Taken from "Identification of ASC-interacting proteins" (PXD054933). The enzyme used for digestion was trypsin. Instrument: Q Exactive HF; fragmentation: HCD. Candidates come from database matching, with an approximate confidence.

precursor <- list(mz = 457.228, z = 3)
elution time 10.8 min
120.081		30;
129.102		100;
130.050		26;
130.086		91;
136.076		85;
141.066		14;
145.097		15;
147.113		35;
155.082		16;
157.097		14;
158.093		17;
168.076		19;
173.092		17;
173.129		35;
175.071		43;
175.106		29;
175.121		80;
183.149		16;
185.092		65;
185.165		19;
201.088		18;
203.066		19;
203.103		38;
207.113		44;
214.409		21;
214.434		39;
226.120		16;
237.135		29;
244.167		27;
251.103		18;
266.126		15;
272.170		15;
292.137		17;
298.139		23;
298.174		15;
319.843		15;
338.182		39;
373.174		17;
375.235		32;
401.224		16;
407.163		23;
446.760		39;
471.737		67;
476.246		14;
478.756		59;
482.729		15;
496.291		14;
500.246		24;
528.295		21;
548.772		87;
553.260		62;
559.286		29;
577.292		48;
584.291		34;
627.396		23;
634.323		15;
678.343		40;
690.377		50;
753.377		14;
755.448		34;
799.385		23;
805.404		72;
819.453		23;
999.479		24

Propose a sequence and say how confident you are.
TTAPGHDLSDTVR
Conf.: 99%
Alternative assignments: none close

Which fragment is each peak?
m/z 158.09: y1-NH3
m/z 175.11: a2
m/z 175.12: y1
m/z 185.09: b2-H2O
m/z 203.10: b2
m/z 226.12: int. APG
m/z 375.24: y3
m/z 471.74: y8++
m/z 500.25: y9++
m/z 548.77: y10++
m/z 559.29: y5-H2O
m/z 577.29: y5
m/z 584.29: y11++
m/z 690.38: y6
m/z 805.40: y7
m/z 999.48: y9

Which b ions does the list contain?
b2.

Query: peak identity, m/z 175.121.
At m/z 175.121: y1, corresponding to the last residue (R), charge 1+.